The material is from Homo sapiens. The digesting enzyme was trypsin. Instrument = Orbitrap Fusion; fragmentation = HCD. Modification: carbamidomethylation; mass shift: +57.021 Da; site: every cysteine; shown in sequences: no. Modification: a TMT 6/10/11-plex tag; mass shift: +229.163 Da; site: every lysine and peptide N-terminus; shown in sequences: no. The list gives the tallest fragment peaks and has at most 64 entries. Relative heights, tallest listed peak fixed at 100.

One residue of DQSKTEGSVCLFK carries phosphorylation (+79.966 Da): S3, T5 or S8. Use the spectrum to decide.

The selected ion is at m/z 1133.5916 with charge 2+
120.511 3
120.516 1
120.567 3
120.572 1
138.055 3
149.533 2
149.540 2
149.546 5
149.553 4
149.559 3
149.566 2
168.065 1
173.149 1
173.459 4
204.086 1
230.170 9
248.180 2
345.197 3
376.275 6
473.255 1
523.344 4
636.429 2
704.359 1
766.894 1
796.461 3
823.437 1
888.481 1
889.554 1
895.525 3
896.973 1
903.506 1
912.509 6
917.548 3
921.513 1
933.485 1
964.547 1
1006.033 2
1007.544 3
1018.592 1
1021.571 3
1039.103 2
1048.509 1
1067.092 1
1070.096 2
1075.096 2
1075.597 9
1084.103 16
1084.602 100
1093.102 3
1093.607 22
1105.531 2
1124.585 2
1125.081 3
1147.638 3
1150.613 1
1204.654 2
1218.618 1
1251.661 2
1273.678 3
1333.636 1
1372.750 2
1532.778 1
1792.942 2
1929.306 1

The residue carrying it is S8: DQSKTEGS[Phospho]VCLFK. It is S8, and not T5, that fits b5 at 1018.592, b6 at 1147.638 and b7 at 1204.654. Take b4 at 917.548, b6 at 1147.638 and b7 at 1204.654: this evidence fits S8 and not S3.

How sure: almost certain
Fragment assignments: 230.170 (intact tag), 345.197 (b1), 376.275 (y1), 473.255 (b2), 523.344 (y2), 636.429 (y3), 766.894 (b10-98^2), 796.461 (y4), 823.437 (b11-98^2), 889.554 (a4), 895.525 (y5), 896.973 (b12-98^2), 912.509 (y12-98^2), 917.548 (b4), 964.547 (y6-98), 1018.592 (b5), 1021.571 (y7-98), 1084.602 (precursor-98^2), 1124.585 (precursor-18^2), 1125.081 (precursor-17^2), 1147.638 (b6), 1150.613 (y8-98), 1204.654 (b7), 1251.661 (y9-98), 1273.678 (b8-98), 1372.750 (b9-98), 1532.778 (b10-98), 1792.942 (b12-98)